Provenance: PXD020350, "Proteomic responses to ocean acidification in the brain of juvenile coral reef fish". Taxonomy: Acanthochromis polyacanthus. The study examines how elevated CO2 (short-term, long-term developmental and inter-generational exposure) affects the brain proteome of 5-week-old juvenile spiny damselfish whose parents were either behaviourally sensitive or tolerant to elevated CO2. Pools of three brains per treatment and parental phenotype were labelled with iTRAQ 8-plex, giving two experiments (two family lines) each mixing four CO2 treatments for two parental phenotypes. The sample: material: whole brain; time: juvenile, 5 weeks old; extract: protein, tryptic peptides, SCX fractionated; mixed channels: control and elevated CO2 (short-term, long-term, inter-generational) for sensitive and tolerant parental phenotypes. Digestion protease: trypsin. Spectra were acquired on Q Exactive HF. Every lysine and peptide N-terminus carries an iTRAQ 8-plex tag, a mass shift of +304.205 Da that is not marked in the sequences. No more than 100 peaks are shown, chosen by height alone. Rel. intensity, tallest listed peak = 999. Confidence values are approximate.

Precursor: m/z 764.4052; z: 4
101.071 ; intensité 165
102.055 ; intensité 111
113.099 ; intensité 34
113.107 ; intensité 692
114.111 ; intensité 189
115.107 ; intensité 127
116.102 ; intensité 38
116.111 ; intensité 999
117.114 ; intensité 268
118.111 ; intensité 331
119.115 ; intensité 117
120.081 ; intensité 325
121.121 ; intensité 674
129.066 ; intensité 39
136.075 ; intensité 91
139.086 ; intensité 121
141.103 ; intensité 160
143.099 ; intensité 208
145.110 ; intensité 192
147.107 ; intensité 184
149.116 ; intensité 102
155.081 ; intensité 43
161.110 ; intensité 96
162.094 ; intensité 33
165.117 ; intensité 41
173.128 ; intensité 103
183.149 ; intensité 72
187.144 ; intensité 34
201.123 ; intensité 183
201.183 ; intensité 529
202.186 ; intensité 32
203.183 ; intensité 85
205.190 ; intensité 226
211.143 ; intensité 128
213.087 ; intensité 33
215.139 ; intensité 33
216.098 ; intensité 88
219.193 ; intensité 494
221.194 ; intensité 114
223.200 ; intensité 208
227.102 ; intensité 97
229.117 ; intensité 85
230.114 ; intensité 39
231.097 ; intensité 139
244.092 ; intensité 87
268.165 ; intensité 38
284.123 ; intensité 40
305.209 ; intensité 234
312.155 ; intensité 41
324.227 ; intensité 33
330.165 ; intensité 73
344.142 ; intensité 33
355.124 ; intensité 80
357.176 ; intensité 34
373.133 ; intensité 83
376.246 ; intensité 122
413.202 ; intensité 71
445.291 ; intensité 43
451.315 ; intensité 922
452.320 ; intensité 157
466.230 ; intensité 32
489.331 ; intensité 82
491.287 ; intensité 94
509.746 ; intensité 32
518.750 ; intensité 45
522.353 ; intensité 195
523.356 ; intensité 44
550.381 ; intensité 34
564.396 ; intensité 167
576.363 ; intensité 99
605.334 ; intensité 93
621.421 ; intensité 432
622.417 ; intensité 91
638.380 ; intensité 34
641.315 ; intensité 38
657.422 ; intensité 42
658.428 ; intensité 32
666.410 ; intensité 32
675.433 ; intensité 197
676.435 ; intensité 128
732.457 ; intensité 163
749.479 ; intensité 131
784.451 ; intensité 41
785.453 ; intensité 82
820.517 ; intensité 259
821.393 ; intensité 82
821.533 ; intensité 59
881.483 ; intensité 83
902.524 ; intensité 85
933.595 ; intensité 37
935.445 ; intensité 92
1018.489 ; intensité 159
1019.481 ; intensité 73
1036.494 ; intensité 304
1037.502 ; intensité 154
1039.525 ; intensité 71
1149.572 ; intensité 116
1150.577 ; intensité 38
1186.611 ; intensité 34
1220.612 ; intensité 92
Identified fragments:
ion	m/z
y(1)+ +K	451.32
y(2)+ +L	564.40
y(3)+ +G	621.42
y(4)+ +Q	749.48
y(5)+ +A	820.52
y(6)+ +L	933.60
b(1)+ +W	491.29
b(2)+ +N	605.33
b(4)+ +TD	821.39
b(5)+ +N	935.45
b(6)+ +T	1036.49
b(7)+ +L	1149.57
b(8)+ +A	1220.61
y(4)-NH3+	732.46
b(6)-H2O+	1018.49
int. TEV-H2O	312.16
int. TEV	330.17
int. VED	344.14
int. EDQ-H2O	355.12
int. DQL	357.18
int. EDQ	373.13
immonium Q	101.07
immonium E	102.06
intact tag	305.21
reporter	113.11
reporter	114.11
reporter	115.11
reporter	116.10
reporter	116.11
reporter	117.11
reporter	118.11
reporter	119.12
reporter	121.12
y(1)+ M+1	452.32
b(6)+ M+1	1037.50
b(7)+ M+1	1150.58
ID: WNTDNTLATEVTVEDQLAQGLK (0.90)
Modified residues: only the fixed ones
Elemental formula: C119[13C]14H216N34[15N]2O45
Error: -7.0 ppm
Share of listed intensity explained: 54%
Bond coverage: 13 of 21
Precursor neutral mass: 3053.592 Da
Residues whose order the peaks leave open: T3-D4, T9-Q16